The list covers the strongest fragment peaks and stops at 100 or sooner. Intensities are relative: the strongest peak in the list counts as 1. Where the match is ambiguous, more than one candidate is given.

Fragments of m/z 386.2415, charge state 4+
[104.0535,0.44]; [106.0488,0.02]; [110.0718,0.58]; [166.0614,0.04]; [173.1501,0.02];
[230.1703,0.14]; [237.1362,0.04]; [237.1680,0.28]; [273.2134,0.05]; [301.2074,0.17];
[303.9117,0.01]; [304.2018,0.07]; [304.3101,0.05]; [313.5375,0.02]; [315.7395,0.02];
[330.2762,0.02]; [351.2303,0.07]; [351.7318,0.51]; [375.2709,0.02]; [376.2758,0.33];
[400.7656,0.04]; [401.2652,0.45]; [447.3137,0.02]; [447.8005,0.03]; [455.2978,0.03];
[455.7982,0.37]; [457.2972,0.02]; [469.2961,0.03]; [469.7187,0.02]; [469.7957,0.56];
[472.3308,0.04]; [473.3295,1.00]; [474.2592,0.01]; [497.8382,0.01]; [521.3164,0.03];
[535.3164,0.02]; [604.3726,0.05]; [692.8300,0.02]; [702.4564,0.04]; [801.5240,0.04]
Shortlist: {"[TMT6plex]-K[TMT6plex]DVHMPK[TMT6plex]": "95%"}
Molecular formula: C61[13C]12H123N14[15N]3O16S
Error: +0.1 ppm
Fragment assignments: 376.2758 y1; 473.3295 y2; 237.1680 y2^2; 604.3726 y3; 702.4564 b2; 351.7318 b2^2; 801.5240 b3; 401.2652 b3^2; 469.7957 b4^2; 535.3164 b5^2; 237.1362 internal-VH; 104.0535 M immonium; 110.0718 H immonium; 230.1703 tag ion

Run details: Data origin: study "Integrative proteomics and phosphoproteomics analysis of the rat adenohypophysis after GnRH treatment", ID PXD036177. Sample source (organism): Rattus norvegicus. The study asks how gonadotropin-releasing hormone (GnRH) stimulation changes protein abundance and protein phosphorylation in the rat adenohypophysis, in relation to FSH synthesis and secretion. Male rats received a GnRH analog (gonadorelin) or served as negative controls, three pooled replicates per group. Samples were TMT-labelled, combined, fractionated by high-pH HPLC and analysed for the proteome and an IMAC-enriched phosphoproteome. Sample details: material: adenohypophysis; multiplexed conditions: negative control and GnRH (gonadorelin) treated. Digestion was done with trypsin. Instrument: Q Exactive HF; fragmentation: HCD.